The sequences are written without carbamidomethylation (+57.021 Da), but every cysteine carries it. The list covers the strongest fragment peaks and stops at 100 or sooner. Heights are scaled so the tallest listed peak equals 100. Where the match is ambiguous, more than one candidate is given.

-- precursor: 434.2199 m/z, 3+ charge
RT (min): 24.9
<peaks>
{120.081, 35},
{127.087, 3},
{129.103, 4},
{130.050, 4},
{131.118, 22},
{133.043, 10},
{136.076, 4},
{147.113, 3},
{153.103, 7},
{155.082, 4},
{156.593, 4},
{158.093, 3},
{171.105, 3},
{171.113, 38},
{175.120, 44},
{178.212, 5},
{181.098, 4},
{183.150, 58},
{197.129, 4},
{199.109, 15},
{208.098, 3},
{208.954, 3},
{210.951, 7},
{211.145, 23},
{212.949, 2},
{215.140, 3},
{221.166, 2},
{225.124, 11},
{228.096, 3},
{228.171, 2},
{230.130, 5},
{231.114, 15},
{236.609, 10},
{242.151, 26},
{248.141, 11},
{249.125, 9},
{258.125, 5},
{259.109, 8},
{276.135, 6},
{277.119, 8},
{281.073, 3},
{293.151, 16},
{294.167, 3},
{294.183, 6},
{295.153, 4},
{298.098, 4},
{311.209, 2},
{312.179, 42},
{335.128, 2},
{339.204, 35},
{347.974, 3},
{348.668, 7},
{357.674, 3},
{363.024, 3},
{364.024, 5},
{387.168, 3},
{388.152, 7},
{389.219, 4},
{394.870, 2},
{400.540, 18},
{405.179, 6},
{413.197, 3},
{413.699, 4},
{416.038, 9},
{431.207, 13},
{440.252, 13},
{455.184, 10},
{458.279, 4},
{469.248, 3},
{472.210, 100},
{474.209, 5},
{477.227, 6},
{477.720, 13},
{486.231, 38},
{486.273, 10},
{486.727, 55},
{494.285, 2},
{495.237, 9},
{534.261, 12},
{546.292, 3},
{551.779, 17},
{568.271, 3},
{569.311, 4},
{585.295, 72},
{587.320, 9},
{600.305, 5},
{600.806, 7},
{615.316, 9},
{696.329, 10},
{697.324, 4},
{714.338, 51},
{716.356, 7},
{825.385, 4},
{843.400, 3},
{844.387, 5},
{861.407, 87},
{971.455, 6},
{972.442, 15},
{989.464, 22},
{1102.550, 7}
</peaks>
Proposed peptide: TPLQFELCHR
Probability correct: 0.99
Could also be: n/a
Modifications: only the fixed ones
Chemical formula: C57H89N17O16S
Matched intensity: 79%
Cleavages seen: 9 of 9
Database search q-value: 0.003
From protein: Histone-lysine N-methyltransferase SETD5 (SETD5, Q9C0A6)
Residues: 903-912
Species: Homo sapiens
Observed mass: 1299.638 Da
Order taken from the database: none
Peak assignments: 120.08 is Imm-F; 133.04 is Imm-C(cam); 156.59 is y2(2+); 158.09 is y1-NH3; 171.11 is a2; 175.12 is y1; 181.10 is b2-H2O; 183.15 is int PL-CO; 199.11 is b2; 211.15 is int PL; 228.10 is y3-NH3(2+); 236.61 is y3(2+); 242.15 is int LQ; 248.14 is int QF-CO; 249.13 is int FE-CO; 259.11 is int FE-H2O; 276.14 is int QF; 277.12 is int FE; 293.15 is y4(2+); 294.17 is y2-H2O; 294.18 is b3-H2O; 295.15 is y2-NH3; 298.10 is int CH; 312.18 is y2; 339.20 is int PLQ; 348.67 is y5-H2O(2+); 357.67 is y5(2+); 387.17 is int QFE-H2O; 389.22 is int LQF; 400.54 is y9(3+); 405.18 is int QFE; 431.21 is y6(2+); 440.25 is b4; 455.18 is y3-NH3; 472.21 is y3; 486.23 is y7-H2O(2+); 486.27 is int PLQF; 486.73 is y7-NH3(2+); 495.24 is y7(2+); 551.78 is y8(2+); 568.27 is y4-NH3; 569.31 is b5-H2O; 585.30 is y4; 587.32 is b5; 600.31 is y9(2+); 600.81 is y9(2+)+i; 615.32 is int PLQFE; 696.33 is y5-H2O; 714.34 is y5; 843.40 is y6-H2O; 844.39 is y6-NH3; 861.41 is y6; 1102.55 is y8

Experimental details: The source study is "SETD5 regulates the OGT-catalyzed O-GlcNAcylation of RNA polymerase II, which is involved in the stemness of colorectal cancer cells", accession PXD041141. Species: Homo sapiens. The study asks how SETD5 drives stemness of colorectal cancer cells and whether it mediates OGT-catalyzed O-GlcNAcylation of RNA polymerase II. For mass spectrometry, Flag-tagged SETD5 was expressed in HEK293T cells together with OGT under OGA inhibitor (Thiamet-G) treatment, immunoprecipitated, and gel-digested to map its O-GlcNAcylation sites. Recorded for this sample: strain: HEK293T; material: cells, anti-FLAG immunoprecipitate (SETD5 gel band); genotype: Flag-SETD5 and OGT overexpression; treatment: Thiamet-G (OGA inhibitor); extract: anti-FLAG immunoprecipitation, in-gel tryptic digest. Protein cleavage by trypsin. These are HCD spectra acquired on Orbitrap Fusion Lumos.